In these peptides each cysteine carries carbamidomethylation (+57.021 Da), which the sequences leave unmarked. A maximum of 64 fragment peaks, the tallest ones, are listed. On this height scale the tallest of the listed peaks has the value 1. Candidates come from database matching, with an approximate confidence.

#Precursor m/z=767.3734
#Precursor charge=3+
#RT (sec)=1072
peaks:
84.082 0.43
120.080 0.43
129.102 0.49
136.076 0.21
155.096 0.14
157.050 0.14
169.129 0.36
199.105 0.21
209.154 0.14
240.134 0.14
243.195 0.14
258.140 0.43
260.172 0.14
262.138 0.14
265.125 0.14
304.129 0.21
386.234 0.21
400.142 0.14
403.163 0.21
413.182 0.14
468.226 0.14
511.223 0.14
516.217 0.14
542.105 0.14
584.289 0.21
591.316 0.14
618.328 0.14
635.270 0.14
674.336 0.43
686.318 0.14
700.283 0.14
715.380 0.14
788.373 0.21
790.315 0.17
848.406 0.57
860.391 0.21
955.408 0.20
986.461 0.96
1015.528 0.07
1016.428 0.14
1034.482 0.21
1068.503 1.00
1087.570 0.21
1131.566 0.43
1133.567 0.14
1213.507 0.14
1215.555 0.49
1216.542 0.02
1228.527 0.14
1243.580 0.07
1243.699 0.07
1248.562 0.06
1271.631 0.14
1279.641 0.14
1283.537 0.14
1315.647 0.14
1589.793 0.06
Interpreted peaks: 618.328 (y_5); 848.406 (y_7 +TE); 1068.503 (y_9 +GY); 1215.555 (y_10 +F); 386.234 (b_4); 258.140 (b_5^2+ +E); 986.461 (b_10); 584.289 (b_6-18); 1271.631 (b_13-18); 120.080 (immonium F); 136.076 (immonium Y)
Matches:
- KGSLESPATDVFGYTEEGEKR (good, 90%)
Molecular formula: C99H154N26O37
Calculated mass: 2299.0968 Da
Precursor mass error: +0.7 ppm
Cleavages seen: 7 of 20
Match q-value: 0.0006

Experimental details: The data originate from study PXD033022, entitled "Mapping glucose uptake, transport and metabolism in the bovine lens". In terms of species, the sample is from Bos taurus. Lens regions micro-dissected, homogenised, SDS-PAGE; 53 kDa band excised, in-gel trypsin digestion; nano C18 LC-MS/MS on TripleTOF, data-dependent acquisition, ProteinPilot search against bovine UniProt. Cleavage enzyme: trypsin. Instrument of acquisition: TripleTOF 5600.